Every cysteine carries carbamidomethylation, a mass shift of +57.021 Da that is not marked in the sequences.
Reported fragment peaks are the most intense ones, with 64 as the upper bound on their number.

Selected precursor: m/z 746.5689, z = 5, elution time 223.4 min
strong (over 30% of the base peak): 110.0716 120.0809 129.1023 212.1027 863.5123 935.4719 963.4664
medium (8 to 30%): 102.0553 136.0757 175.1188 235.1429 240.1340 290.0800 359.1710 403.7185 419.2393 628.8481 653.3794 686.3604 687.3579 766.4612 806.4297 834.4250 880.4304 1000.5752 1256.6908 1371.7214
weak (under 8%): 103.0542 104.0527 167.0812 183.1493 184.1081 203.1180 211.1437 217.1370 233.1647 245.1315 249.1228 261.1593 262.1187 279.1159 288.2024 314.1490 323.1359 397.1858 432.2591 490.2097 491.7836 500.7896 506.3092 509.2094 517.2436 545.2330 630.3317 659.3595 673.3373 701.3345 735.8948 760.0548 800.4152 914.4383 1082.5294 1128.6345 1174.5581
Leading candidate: YVRPGGGFEPNFMLFEKCEVN(deam)GAGAHPLFAFLR - very strong, 99%
Formula: C173H250N44O45S2 | Calculated monoisotopic mass: 3727.8068 Da | Precursor error: +0.3 ppm | Cleavages seen: 20 of 32 | Taxon: Homo sapiens | Precursor neutral mass: 3727.808 Da
Interpreted peaks: 175.1188 [y1] | 288.2024 [y2] | 506.3092 [y4] | 653.3794 [y5] | 766.4612 [y6] | 863.5123 [y7] | 432.2591 [y7++] | 1000.5752 [y8] | 500.7896 [y8++] | 1128.6345 [y10] | 1256.6908 [y12] | 628.8481 [y12++] | 1371.7214 [y13] | 686.3604 [y13++] | 735.8948 [y14++] | 800.4152 [y15++] | 880.4304 [y16++] | 1082.5294 [y19++] | 419.2393 [b3] | 630.3317 [b6] | 687.3579 [b7] | 834.4250 [b8] | 963.4664 [b9] | 1174.5581 [b11] | 935.4719 [y17-H2O++] | 245.1315 [b2-H2O] | 235.1429 [a2] | 659.3595 [a7] | 806.4297 [a8] | 183.1493 [int. PL-CO] | 184.1081 [int. PN-CO] | 211.1437 [int. PL] | 212.1027 [int. PN] | 233.1647 [int. LF-CO] | 261.1593 [int. LF] | 262.1187 [int. NF] | 279.1159 [int. FM] | 290.0800 [int. CE] | 359.1710 [int. PNF] | 490.2097 [int. PNFM] | 517.2436 [int. KCEV] | 545.2330 [int. PGGGFE] | 102.0553 [immonium E] | 104.0527 [immonium M] | 110.0716 [immonium H] | 120.0809 [immonium F] | 136.0757 [immonium Y]

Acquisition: Sample organism: Homo sapiens. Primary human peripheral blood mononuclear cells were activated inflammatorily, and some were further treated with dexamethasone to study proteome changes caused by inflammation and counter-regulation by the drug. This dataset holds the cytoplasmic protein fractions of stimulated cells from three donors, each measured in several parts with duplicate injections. Recorded for this sample: material: peripheral blood mononuclear cells; treatment: inflammatory stimulation; extract: cytoplasmic protein fraction; method: Q Exactive, shotgun LC-MS/MS. The protease here was trypsin. Fragmented by HCD.